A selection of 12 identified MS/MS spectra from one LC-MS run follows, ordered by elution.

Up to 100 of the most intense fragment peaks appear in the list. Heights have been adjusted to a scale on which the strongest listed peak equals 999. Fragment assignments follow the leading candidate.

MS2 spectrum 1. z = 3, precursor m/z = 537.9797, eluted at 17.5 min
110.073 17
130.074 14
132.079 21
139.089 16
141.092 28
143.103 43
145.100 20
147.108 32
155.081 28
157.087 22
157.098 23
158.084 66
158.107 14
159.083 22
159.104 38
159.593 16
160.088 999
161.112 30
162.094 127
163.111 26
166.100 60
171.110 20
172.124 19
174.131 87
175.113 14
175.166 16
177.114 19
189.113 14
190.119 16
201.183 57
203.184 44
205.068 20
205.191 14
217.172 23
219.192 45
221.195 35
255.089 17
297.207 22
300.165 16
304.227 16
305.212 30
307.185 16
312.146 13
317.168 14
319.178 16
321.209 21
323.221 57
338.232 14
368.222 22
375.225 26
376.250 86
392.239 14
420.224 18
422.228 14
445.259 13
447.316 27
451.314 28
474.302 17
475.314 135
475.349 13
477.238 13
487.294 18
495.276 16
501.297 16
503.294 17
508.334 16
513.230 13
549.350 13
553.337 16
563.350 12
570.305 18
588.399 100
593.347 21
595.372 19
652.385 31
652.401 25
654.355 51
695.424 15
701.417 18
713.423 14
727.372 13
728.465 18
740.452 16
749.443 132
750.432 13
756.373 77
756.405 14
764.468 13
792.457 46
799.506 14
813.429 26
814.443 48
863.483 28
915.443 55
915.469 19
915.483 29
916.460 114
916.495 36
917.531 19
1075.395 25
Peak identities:
m/z 451.314: y1 +K(itraq8)
m/z 508.334: y2 +G
m/z 595.372: y3 +S
m/z 652.385: y4 +G
m/z 749.443: y5 +P
m/z 375.225: y5++
m/z 376.250: b1 +(itraq8)-A
m/z 475.314: b2 +V
m/z 588.399: b3 +I
m/z 792.457: b5 +M(ox)G
m/z 863.483: b6 +A
m/z 447.316: a2
m/z 305.212: cleaved tag
Candidates:
1) (itraq8)-AVIM(ox)GAPGSGK(itraq8)	99%
Formula: C56[13C]14H122N18[15N]2O20S; Bonds covered: 9 of 10

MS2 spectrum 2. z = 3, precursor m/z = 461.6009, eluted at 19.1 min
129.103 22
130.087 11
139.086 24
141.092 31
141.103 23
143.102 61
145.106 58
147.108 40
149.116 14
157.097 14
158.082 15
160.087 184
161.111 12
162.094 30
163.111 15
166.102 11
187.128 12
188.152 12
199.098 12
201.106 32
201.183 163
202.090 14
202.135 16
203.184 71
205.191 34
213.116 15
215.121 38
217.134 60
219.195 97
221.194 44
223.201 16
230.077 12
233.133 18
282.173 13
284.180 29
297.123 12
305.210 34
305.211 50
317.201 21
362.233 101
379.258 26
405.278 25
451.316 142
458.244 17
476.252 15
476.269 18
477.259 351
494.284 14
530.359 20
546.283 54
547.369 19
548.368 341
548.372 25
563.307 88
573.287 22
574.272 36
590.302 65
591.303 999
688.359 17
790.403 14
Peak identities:
m/z 451.316: y1 +K(itraq8)
m/z 548.372: y2 +P
m/z 362.233: b1 +(itraq8)-G
m/z 477.259: b2 +D
m/z 591.303: b3 +N
m/z 688.359: b4 +P
m/z 530.359: y2-H2O
m/z 573.287: b3-H2O
m/z 574.272: b3-NH3
m/z 563.307: a3
m/z 230.077: DN internal
m/z 305.211: cleaved tag
Candidates:
1) (itraq8)-GDNPFPK(itraq8)	99%
Formula: C49[13C]14H99N15[15N]2O17; Bonds covered: 6 of 6

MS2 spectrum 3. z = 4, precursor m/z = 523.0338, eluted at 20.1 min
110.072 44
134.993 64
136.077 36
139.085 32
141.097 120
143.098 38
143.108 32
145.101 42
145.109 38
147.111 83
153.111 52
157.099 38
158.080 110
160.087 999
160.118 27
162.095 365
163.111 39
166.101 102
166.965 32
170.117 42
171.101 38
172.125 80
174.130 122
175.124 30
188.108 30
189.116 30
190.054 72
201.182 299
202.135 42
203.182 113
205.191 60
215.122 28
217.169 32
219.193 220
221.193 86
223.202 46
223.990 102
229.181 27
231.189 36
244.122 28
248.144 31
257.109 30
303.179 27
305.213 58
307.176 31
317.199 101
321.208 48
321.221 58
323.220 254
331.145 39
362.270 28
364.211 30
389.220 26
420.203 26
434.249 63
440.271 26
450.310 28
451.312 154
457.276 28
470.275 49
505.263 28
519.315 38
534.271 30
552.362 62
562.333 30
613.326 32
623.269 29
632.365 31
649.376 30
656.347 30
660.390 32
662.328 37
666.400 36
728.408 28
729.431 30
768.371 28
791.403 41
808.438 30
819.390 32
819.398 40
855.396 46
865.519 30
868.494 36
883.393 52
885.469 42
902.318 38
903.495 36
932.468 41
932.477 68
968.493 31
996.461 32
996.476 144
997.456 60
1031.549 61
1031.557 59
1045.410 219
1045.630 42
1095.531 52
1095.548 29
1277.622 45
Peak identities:
m/z 451.312: y1 +K(itraq8)
m/z 552.362: y2 +T
m/z 666.400: y3 +N
m/z 190.054: b1 +(ac)-M(ox)
m/z 883.393: b7
m/z 996.476: b8 +L
m/z 1095.548: b9 +V
m/z 649.376: y3-NH3
m/z 389.220: y4-NH3++
m/z 868.494: y13-NH3++
m/z 623.269: b5-CH4SO
m/z 819.390: b7-CH4SO
m/z 932.477: b8-CH4SO
m/z 1031.549: b9-CH4SO
m/z 855.396: a7
m/z 110.072: imm H
m/z 305.213: cleaved tag
Candidates:
1) (ac)-M(ox)M(ox)GHRPVLVLSQNTK(itraq8)	90%
Formula: C82[13C]7H153N26[15N]O26S2; Bonds covered: 7 of 14

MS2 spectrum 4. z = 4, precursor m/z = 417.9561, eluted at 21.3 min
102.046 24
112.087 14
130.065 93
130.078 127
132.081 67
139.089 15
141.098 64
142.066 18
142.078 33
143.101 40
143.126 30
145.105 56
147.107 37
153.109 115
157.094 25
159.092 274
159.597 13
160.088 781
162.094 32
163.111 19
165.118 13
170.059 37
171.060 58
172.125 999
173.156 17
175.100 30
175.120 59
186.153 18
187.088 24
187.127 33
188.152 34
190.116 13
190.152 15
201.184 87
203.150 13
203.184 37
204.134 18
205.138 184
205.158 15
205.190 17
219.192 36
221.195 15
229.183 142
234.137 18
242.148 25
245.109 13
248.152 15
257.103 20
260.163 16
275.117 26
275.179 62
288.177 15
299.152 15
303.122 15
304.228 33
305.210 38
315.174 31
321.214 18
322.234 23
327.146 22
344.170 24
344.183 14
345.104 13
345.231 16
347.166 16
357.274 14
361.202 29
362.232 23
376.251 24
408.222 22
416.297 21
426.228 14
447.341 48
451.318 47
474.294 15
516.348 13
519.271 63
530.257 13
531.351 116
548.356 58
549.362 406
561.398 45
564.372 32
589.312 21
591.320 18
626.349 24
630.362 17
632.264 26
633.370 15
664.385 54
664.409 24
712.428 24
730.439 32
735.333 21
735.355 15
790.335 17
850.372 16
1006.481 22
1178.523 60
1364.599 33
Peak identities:
m/z 175.120: y1 +R
m/z 361.202: y2 +W
m/z 519.271: y4 +GT
m/z 850.372: y7 +DSE
m/z 1006.481: y8 +R
m/z 1178.523: y10 +GD
m/z 344.170: y2-NH3
m/z 112.087: imm R-NH3
m/z 159.092: imm W
Candidates:
1) (itraq8)-WGDRDSEGTWR	90%
Formula: C65[13C]7H105N22[15N]O23; Bonds covered: 6 of 10

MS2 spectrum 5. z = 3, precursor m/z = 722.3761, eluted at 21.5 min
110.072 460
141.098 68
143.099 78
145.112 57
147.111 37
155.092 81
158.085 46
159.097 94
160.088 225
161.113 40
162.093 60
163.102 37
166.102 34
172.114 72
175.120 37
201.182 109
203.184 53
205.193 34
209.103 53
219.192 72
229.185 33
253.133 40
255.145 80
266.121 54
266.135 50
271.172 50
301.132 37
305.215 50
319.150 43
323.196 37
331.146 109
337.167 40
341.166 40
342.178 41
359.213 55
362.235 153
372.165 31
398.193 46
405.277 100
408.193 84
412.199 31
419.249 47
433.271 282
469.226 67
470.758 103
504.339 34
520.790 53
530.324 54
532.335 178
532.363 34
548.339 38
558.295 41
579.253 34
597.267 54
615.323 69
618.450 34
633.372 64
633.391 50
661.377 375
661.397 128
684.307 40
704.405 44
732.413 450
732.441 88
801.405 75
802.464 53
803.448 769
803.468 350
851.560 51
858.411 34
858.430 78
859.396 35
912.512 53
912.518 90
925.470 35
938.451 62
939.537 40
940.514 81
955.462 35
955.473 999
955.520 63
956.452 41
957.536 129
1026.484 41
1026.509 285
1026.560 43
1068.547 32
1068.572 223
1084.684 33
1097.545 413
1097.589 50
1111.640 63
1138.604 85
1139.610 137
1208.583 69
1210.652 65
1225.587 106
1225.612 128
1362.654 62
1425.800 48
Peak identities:
m/z 175.120: y1 +R
m/z 558.295: y5
m/z 615.323: y6 +G
m/z 801.405: y7 +W
m/z 858.430: y8 +G
m/z 955.473: y9 +P
m/z 1026.509: y10 +A
m/z 1097.545: y11 +A
m/z 1225.612: y12 +Q
m/z 1362.654: y13 +H
m/z 362.235: b1 +(itraq8)-G
m/z 433.271: b2 +A
m/z 532.335: b3 +V
m/z 661.377: b4 +E
m/z 732.413: b5 +A
m/z 803.448: b6 +A
m/z 940.514: b7 +H
m/z 470.758: b7++
m/z 1068.572: b8 +Q
m/z 1139.610: b9 +A
m/z 1210.652: b10 +A
m/z 255.145: y2-NH3
m/z 342.178: y3-NH3
m/z 938.451: y9-NH3
m/z 469.226: y9-H2O++
m/z 1208.583: y12-NH3
m/z 858.411: y17-NH3++
m/z 405.277: a2
m/z 504.339: a3
m/z 912.518: a7
m/z 209.103: AH internal
m/z 301.132: GWG internal
m/z 372.165: GWGA internal
m/z 412.199: APGW internal
m/z 110.072: imm H
Candidates:
1) (itraq8)-GAVEAAHQAAPGWGAQSPR	99%
Formula: C87[13C]7H145N30[15N]O28; Bonds covered: 15 of 18

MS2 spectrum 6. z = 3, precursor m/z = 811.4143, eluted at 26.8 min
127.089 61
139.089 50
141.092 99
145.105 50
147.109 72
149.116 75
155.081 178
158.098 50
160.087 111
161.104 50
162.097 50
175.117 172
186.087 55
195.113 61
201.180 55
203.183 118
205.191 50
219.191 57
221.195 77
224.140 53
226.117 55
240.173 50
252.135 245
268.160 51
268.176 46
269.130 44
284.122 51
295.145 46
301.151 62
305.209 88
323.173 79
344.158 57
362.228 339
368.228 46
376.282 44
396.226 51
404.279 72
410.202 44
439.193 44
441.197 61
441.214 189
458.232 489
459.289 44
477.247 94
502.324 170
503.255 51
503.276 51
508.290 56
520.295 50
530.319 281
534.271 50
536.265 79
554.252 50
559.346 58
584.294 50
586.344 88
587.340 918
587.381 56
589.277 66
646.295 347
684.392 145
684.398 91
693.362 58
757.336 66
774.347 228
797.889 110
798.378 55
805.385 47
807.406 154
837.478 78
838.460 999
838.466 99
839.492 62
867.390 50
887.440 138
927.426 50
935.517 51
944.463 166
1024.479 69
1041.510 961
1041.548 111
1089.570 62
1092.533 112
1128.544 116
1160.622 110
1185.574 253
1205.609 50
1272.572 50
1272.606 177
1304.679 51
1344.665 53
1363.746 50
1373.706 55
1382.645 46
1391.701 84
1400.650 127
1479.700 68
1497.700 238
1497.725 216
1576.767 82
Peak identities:
m/z 175.117: y1 +R
m/z 458.232: y4 +PGE
m/z 589.277: y5 +M
m/z 295.145: y5++
m/z 646.295: y6 +G
m/z 774.347: y7 +Q
m/z 887.440: y8 +L
m/z 944.463: y9 +G
m/z 1041.510: y10 +P
m/z 1128.544: y11 +S
m/z 1185.574: y12 +G
m/z 1272.606: y13 +S
m/z 1400.650: y15 +GA
m/z 1497.700: y16 +P
m/z 797.889: y17++ +P
m/z 362.228: b1 +(itraq8)-G
m/z 459.289: b2 +P
m/z 530.319: b3 +A
m/z 587.340: b4 +G
m/z 684.398: b5 +P
m/z 838.466: b7 +PG
m/z 935.517: b8 +P
m/z 1160.622: b11 +PGA
m/z 1304.679: b13 +SG
m/z 1391.701: b14 +S
m/z 344.158: y3-NH3
m/z 441.214: y4-NH3
m/z 757.336: y7-NH3
m/z 927.426: y9-NH3
m/z 1024.479: y10-NH3
m/z 584.294: y12-H2O++
m/z 1382.645: y15-H2O
m/z 1479.700: y16-H2O
m/z 1576.767: y17-H2O
m/z 1373.706: b14-H2O
m/z 502.324: a3
m/z 559.346: a4
m/z 155.081: GP internal
m/z 186.087: QG internal
m/z 195.113: PP internal
m/z 226.117: PAG internal
m/z 252.135: GPP internal
m/z 284.122: PGE internal
m/z 410.202: PPGAS internal
m/z 503.255: PPGPPG internal
m/z 305.209: cleaved tag
Candidates:
1) (itraq8)-GPAGPPGPPGASGSPGLQGMPGER	99%
Formula: C97[13C]7H166N31[15N]O33S; Bonds covered: 19 of 23

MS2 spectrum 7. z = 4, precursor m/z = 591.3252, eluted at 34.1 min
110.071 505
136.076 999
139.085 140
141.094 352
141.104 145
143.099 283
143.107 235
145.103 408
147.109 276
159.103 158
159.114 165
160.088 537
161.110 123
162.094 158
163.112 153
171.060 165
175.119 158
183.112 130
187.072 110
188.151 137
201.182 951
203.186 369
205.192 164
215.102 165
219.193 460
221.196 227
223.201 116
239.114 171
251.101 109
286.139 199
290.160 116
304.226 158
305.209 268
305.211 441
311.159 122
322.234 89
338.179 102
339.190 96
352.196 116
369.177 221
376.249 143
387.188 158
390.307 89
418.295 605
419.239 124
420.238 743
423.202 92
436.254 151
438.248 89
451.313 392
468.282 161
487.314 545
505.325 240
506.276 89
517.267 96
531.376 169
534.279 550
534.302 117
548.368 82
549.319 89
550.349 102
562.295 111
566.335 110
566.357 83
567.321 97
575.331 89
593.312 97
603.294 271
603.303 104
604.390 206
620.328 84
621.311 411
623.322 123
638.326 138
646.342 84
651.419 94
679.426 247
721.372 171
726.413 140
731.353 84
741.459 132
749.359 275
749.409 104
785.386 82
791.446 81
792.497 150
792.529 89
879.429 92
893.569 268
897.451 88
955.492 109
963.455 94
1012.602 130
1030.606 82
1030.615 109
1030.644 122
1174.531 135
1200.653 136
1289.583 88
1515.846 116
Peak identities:
m/z 451.313: y1 +K(itraq8)
m/z 566.335: y2 +D
m/z 679.426: y3 +L
m/z 1030.615: y6 +HTL
m/z 436.254: y13++++
m/z 420.238: b1 +(itraq8)-D
m/z 534.279: b2 +N
m/z 621.311: b3 +S
m/z 749.359: b4 +Q
m/z 549.319: y2-NH3
m/z 1012.602: y6-H2O
m/z 603.303: b3-H2O
m/z 731.353: b4-H2O
m/z 593.312: a3
m/z 721.372: a4
m/z 338.179: TVH internal
m/z 352.196: HTL internal
m/z 110.071: imm H
m/z 305.211: cleaved tag
Candidates:
1) (itraq8)-DNSQVNAVTVHTLLDK(itraq8)	90%
Formula: C88[13C]14H172N28[15N]2O33; Bonds covered: 8 of 15

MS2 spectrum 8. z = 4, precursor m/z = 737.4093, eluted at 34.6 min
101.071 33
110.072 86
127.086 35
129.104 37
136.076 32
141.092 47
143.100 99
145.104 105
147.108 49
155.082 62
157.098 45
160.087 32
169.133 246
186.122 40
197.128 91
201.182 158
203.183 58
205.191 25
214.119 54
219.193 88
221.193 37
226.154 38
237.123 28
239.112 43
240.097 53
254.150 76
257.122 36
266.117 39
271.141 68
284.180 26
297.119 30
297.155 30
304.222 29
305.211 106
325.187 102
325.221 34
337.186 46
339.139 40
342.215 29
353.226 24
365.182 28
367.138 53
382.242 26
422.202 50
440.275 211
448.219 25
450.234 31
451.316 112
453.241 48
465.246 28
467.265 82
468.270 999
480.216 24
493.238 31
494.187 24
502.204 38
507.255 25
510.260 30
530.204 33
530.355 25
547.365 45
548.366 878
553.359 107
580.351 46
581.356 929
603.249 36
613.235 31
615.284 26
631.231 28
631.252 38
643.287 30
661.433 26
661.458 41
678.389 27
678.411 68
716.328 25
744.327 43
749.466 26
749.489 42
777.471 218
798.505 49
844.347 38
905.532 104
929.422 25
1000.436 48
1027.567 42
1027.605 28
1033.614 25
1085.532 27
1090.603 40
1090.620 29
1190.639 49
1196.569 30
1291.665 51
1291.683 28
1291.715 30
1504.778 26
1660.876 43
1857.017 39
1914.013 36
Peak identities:
m/z 451.316: y1 +K(itraq8)
m/z 548.366: y2 +P
m/z 661.458: y3 +I
m/z 798.505: y4 +H
m/z 1027.567: y7 +GGD
m/z 1190.639: y8 +Y
m/z 1291.683: y9 +T
m/z 1504.778: y11 +NV
m/z 1660.876: y13 +GV
m/z 1857.017: y15 +PV
m/z 1914.013: y16 +G
m/z 468.270: b1 +(itraq8)-Y
m/z 581.356: b2 +I
m/z 678.411: b3 +P
m/z 777.471: b4 +V
m/z 905.532: b5 +Q
m/z 1033.614: b6 +Q
m/z 1090.620: b7 +G
m/z 530.355: y2-H2O
m/z 440.275: a1
m/z 553.359: a2
m/z 127.086: GP-CO internal
m/z 155.082: GP internal
m/z 169.133: PV-CO internal
m/z 186.122: VN-CO internal
m/z 197.128: PV internal
m/z 214.119: VN internal
m/z 254.150: GPV internal
m/z 257.122: QQ internal
m/z 325.187: PVQ internal
m/z 453.241: PVQQ internal
m/z 510.260: PVQQG internal
m/z 101.071: imm Q
m/z 110.072: imm H
m/z 136.076: imm Y
m/z 305.211: cleaved tag
Candidates:
1) (itraq8)-YIPVQQGPVGVNVTYGGDHIPK(itraq8)	99%
Formula: C121[13C]14H212N34[15N]2O37; Bonds covered: 16 of 21

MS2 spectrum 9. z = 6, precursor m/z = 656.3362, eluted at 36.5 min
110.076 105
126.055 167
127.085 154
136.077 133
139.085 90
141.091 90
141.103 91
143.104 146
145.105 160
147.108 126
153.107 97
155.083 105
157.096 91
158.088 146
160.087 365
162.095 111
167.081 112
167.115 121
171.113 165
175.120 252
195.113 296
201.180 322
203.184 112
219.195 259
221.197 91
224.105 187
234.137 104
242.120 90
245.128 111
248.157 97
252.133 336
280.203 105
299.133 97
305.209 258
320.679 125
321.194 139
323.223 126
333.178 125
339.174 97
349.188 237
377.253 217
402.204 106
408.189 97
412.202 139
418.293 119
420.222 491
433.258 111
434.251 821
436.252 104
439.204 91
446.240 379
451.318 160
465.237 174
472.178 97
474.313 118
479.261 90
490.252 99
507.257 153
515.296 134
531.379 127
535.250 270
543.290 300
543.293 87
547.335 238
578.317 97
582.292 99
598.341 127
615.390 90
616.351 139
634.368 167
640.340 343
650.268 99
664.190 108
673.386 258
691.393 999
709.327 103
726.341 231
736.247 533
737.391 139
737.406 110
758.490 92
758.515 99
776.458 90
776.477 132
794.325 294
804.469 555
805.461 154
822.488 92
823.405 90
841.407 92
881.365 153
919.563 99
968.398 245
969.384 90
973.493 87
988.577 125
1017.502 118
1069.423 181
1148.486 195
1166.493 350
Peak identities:
m/z 175.120: y1 +R
m/z 420.222: y4 +SAS
m/z 535.250: y5 +D
m/z 650.268: y6 +D
m/z 794.325: y8 +GS
m/z 881.365: y9 +S
m/z 968.398: y10 +S
m/z 1069.423: y11 +T
m/z 1166.493: y12 +P
m/z 434.251: b1 +(itraq8)-E
m/z 547.335: b2 +L
m/z 634.368: b3 +S
m/z 691.393: b4 +G
m/z 804.469: b5 +L
m/z 988.577: b7 +PS
m/z 245.128: y2-NH3
m/z 402.204: y4-H2O
m/z 1148.486: y12-H2O
m/z 616.351: b3-H2O
m/z 673.386: b4-H2O
m/z 776.477: a5
m/z 252.133: GPP internal
m/z 299.133: GSGP internal
m/z 349.188: GPPP internal
m/z 446.240: PPPPG internal
m/z 543.293: PPPPPG internal
Candidates:
1) (itraq8)-ELSGLPSGPSVGSGPPPPPPGPPPPPIPTSSGSDDSASR	90%
Formula: C165[13C]7H270N45[15N]O59; Bonds covered: 15 of 38

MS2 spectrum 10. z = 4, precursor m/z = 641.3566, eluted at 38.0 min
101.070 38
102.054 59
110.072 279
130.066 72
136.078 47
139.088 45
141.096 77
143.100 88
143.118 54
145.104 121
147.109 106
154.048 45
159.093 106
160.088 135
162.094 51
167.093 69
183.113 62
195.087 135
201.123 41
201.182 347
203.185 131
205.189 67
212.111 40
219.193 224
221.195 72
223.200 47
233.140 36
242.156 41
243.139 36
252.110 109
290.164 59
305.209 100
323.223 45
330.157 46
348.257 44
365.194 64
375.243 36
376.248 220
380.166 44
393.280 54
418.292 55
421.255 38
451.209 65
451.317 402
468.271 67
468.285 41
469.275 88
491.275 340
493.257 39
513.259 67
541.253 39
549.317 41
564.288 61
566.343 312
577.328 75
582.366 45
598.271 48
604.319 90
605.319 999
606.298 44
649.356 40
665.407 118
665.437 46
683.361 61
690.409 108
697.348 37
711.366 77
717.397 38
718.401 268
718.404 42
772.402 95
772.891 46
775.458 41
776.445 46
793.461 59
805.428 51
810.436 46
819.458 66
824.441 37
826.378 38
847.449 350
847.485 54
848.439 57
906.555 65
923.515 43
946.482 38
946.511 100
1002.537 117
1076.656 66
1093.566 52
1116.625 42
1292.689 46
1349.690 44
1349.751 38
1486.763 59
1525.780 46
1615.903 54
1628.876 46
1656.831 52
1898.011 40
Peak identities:
m/z 451.317: y1 +K(itraq8)
m/z 566.343: y2 +D
m/z 665.407: y3 +V
m/z 793.461: y4 +Q
m/z 906.555: y5 +I
m/z 1076.656: y7 +GI
m/z 376.248: b1 +(itraq8)-A
m/z 491.275: b2 +D
m/z 605.319: b3 +N
m/z 718.404: b4 +I
m/z 847.449: b5 +E
m/z 946.511: b6 +V
m/z 1093.566: b7 +F
m/z 1292.689: b9 +AQ
m/z 1349.690: b10 +G
m/z 1486.763: b11 +H
m/z 772.402: b12++ +G
m/z 1898.011: b15 +IIQ
m/z 549.317: y2-NH3
m/z 775.458: y4-H2O
m/z 776.445: y4-NH3
m/z 1525.780: b12-H2O
m/z 348.257: a1
m/z 577.328: a3
m/z 690.409: a4
m/z 167.093: GH-CO internal
m/z 195.087: GH internal
m/z 252.110: GHG internal
m/z 365.194: GHGI internal
m/z 380.166: QGHG internal
m/z 421.255: HGII internal
m/z 101.070: imm Q
m/z 102.054: imm E
m/z 110.072: imm H
m/z 305.209: cleaved tag
Candidates:
1) (itraq8)-ADNIEVFAQGHGIIQVDK(itraq8)	99%
Formula: C100[13C]14H184N30[15N]2O34; Bonds covered: 16 of 17

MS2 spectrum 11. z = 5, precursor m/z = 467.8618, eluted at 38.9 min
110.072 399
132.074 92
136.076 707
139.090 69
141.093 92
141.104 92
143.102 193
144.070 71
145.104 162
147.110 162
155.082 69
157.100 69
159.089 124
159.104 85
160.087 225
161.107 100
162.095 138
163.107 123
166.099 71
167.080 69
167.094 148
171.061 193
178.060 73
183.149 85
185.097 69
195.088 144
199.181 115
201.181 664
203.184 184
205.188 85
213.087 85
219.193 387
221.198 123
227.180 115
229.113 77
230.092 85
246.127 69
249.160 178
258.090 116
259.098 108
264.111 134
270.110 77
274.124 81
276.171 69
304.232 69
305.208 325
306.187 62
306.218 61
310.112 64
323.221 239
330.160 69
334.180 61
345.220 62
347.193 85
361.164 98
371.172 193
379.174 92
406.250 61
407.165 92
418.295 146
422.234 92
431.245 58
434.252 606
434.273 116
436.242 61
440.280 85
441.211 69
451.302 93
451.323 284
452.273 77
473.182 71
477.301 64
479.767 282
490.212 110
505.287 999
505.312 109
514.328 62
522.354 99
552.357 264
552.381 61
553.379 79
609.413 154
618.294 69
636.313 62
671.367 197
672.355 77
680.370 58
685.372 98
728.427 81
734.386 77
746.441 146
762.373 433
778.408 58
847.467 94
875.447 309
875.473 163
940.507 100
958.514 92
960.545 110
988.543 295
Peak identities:
m/z 451.323: y1 +K(itraq8)
m/z 552.357: y2 +T
m/z 345.220: y3++ +H
m/z 746.441: y4 +G
m/z 431.245: y5++ +D
m/z 958.514: y6 +P
m/z 479.767: y6++
m/z 434.252: b1 +(itraq8)-E
m/z 505.287: b2 +A
m/z 762.373: b4 +PC(cam)
m/z 875.447: b5 +I
m/z 988.543: b6 +L
m/z 728.427: y4-H2O
m/z 422.234: y5-H2O++
m/z 940.507: y6-H2O
m/z 406.250: a1
m/z 477.301: a2
m/z 960.545: a6
m/z 310.112: DGH internal
m/z 371.172: PC(cam)I internal
m/z 407.165: PDGH internal
m/z 110.072: imm H
m/z 136.076: imm Y
m/z 305.208: cleaved tag
Candidates:
1) (itraq8)-EAPC(cam)ILIYIPDGHTK(itraq8)	99%
Formula: C92[13C]14H171N25[15N]2O29S; Bonds covered: 11 of 14

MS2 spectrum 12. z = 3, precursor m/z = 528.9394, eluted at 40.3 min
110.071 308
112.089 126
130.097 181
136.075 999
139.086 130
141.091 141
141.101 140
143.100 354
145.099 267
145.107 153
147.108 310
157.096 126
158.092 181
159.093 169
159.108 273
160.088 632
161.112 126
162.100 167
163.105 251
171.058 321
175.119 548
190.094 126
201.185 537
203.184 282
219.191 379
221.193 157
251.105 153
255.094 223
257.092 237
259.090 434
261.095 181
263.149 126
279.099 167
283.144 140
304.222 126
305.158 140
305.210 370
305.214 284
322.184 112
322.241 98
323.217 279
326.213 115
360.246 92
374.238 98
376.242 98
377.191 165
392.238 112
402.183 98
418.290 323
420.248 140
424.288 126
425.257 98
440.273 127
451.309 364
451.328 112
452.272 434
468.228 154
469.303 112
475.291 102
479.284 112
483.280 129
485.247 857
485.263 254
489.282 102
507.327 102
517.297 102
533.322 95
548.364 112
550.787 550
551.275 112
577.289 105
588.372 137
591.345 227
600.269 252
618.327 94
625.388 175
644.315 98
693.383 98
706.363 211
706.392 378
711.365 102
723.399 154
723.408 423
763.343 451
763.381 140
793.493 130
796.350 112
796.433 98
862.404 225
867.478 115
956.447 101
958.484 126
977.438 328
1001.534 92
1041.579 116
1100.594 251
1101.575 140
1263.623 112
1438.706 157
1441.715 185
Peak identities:
m/z 175.119: y1 +R
m/z 322.184: y2 +F
m/z 485.247: y3 +Y
m/z 600.269: y4 +D
m/z 763.343: y5 +Y
m/z 862.404: y6 +V
m/z 977.438: y7 +D
m/z 452.272: b1 +(itraq8)-F
m/z 723.408: b3 +RD
m/z 550.787: b6++ +VYD
m/z 1263.623: b7 +Y
m/z 158.092: y1-NH3
m/z 305.158: y2-NH3
m/z 468.228: y3-NH3
m/z 591.345: b2-NH3
m/z 706.392: b3-NH3
m/z 424.288: a1
m/z 136.075: imm Y
m/z 305.210: cleaved tag
Candidates:
1) (itraq8)-FRDVYDYFR	99%
Formula: C68[13C]7H105N18[15N]O19; Bonds covered: 8 of 8

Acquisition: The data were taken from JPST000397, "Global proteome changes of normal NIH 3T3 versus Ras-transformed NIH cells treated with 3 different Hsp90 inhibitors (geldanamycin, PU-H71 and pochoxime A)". Derived from Mus musculus. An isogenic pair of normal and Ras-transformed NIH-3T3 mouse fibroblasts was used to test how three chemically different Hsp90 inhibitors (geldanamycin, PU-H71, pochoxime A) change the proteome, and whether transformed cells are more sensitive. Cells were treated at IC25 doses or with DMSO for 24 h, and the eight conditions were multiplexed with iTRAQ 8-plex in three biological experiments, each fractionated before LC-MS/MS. Sample conditions: material: cultured fibroblast cells; time: 24 h treatment; medium: DMEM with 10% fetal bovine serum; mixed in run: normal NIH-3T3 and Ras-transformed NIH-3T3 cells treated with vehicle (DMSO), geldanamycin, PU-H71 or pochoxime A. Protease used: trypsin. Data acquired on TripleTOF 5600.